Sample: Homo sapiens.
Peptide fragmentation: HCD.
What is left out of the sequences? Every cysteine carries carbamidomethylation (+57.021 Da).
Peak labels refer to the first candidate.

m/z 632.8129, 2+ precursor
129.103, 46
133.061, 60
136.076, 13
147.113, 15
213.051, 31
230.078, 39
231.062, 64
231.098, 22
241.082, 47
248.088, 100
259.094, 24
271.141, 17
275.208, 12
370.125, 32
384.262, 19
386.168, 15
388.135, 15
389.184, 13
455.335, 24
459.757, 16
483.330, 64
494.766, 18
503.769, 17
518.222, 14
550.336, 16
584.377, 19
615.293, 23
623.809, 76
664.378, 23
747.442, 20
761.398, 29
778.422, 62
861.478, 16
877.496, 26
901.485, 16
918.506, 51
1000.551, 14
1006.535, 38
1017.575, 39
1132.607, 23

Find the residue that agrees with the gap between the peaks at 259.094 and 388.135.
Gap 129.041: glutamate (E), residue mass 129.043.

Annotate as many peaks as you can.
{"129.103": "y1-H2O", "147.113": "y1", "231.098": "a2", "241.082": "b2-H2O", "259.094": "b2", "275.208": "y2", "370.125": "b3-H2O", "388.135": "b3", "494.766": "y8-H2O++", "503.769": "y8++", "550.336": "y4", "623.809": "prec-H2O++", "664.378": "y5", "761.398": "y6-NH3", "778.422": "y6", "877.496": "y7", "1006.535": "y8"}

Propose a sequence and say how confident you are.
EEEVNNFQKK - near certain

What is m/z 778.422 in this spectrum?
The peak at m/z 778.422 comes from y6, that is, the last 6 residues (NNFQKK), charge 1+.

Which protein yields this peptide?
Septin-11 (SEPTIN11, Q9NVA2), residues 389 to 398.

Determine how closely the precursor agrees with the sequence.
The theoretical m/z is 632.8120, which gives an error of +1.4 ppm.

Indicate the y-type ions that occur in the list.
y1, y2, y4, y5, y6, y7 and y8.